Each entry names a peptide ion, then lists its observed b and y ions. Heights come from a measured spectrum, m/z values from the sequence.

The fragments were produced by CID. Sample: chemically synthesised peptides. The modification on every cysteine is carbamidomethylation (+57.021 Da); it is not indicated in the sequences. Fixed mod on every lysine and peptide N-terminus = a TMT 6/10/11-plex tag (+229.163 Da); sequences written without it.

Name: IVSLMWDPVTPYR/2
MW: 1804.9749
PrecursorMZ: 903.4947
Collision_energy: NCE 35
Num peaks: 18
343.254 60 b1
435.235 20 y3
442.323 60 b2
529.355 50 b3
536.283 10 y4
642.439 80 b4
732.404 999 y6
773.479 110 b5
847.431 30 y7
959.559 40 b6
1033.510 40 y8
1074.586 779 b7
1164.551 60 y9
1270.707 10 b9
1277.635 20 y10
1364.667 50 y11
1371.754 10 b10
1463.735 60 y12

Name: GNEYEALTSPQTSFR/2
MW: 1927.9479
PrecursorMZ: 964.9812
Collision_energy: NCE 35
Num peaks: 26
287.192 20 b1
322.187 20 y2
401.235 90 b2
409.219 30 y3
510.267 40 y4
530.277 350 b3
638.326 20 y5
693.341 220 b4
700.346 30 y12++
735.378 440 y6
821.889 30 y14++
822.410 999 y7
893.420 500 b6
923.458 430 y8
1006.504 460 b7
1036.542 270 y9
1107.579 879 y10
1194.584 270 b9
1236.622 250 y11
1399.685 380 y12
1419.695 60 b11
1520.743 30 b12
1528.728 70 y13
1607.775 30 b13
1642.771 60 y14
1754.844 100 b14

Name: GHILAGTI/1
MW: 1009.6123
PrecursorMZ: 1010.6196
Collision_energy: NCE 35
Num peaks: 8
287.192 20 b1
424.251 370 b2
537.335 699 b3
650.419 989 b4
721.456 999 b5
724.435 60 y7
778.477 390 b6
879.525 480 b7